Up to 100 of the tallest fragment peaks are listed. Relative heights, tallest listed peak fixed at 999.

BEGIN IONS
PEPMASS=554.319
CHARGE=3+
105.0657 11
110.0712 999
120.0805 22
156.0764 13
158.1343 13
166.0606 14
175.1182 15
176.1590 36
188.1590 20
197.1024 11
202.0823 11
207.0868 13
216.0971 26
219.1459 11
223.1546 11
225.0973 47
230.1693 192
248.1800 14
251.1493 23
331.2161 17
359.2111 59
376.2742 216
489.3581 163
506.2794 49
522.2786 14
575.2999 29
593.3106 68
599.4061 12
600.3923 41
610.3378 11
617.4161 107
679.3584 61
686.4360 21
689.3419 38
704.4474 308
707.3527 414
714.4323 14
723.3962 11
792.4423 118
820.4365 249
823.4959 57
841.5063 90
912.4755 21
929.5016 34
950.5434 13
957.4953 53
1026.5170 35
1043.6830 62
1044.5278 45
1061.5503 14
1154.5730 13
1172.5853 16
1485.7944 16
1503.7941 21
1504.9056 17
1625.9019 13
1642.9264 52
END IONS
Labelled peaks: {"imm H": 110.0712, "imm F": 120.0805, "HS-CO internal": 197.1024, "SN internal": 202.0823, "HS-H2O internal": 207.0868, "SQ internal": 216.0971, "LH-CO internal": 223.1546, "HS internal": 225.0973, "intact tag": 230.1693, "LH internal": 251.1493, "a1": 331.2161, "b1": 359.2111, "y1": 376.2742, "y2": 489.3581, "b2": 506.2794, "b3-H2O": 575.2999, "b3": 593.3106, "y3-H2O": 599.4061, "y3-NH3": 600.3923, "y3": 617.4161, "a4": 679.3584, "y4-H2O": 686.4360, "b4-H2O": 689.3419, "y4": 704.4474, "b4": 707.3527, "a5": 792.4423, "b5": 820.4365, "y5-H2O": 823.4959, "y5": 841.5063, "a6": 929.5016, "b6": 957.4953, "b7-H2O": 1026.5170, "b7": 1044.5278, "b8-H2O": 1154.5730, "b8": 1172.5853}
Leading candidate: [TMT6plex]-EFSNLHSQLK[TMT6plex]
Conf.: very high
Theoretical neutral mass: 1659.9350 Da; Intensity explained: 90%; Cleavages seen: 9 of 9; Source protein: Sorting nexin-27 (NEMVEDRAFT_v1g85927, A7RLS4); Residues: 149-158; Species: Nematostella vectensis; Neutral mass: 1659.935 Da

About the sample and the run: Organism(s): Nematostella vectensis. Experimental condition: material: decellularized mesoglea (extracellular matrix). The digesting enzyme was trypsin. The instrument in this experiment was Q Exactive.